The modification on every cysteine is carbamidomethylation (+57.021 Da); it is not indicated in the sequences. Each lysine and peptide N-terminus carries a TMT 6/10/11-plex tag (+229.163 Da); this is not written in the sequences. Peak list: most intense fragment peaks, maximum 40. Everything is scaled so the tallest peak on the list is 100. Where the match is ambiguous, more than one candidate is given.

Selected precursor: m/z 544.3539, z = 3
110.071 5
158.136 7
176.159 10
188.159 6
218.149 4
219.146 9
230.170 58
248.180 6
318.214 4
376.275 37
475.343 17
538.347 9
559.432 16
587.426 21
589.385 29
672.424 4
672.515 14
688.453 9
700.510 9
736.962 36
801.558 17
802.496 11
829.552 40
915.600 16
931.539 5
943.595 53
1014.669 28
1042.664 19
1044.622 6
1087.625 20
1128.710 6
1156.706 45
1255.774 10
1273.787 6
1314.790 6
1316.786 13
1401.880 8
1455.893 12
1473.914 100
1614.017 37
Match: KLENVNVK [0.99]
Calculated mass: 1630.0386 Da
Error: +0.8 ppm
Species: Nematostella vectensis
Order not shown by the fragments: none
Labelled peaks: {"intact tag": 230.170, "y1+": 376.275, "y2+": 475.343, "parent-H2O+++": 538.347, "a1+": 559.432, "b1+": 587.426, "y3+": 589.385, "a2+": 672.515, "y4+": 688.453, "b2+": 700.510, "a3+": 801.558, "y5+": 802.496, "b3+": 829.552, "a4+": 915.600, "y6+": 931.539, "b4+": 943.595, "a5+": 1014.669, "b5+": 1042.664, "y7+": 1044.622, "a6+": 1128.710, "b6+": 1156.706, "b7+": 1255.774}

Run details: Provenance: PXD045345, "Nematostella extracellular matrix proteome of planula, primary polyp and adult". organism=Nematostella vectensis. Digestion: trypsin. Instrument | Q Exactive.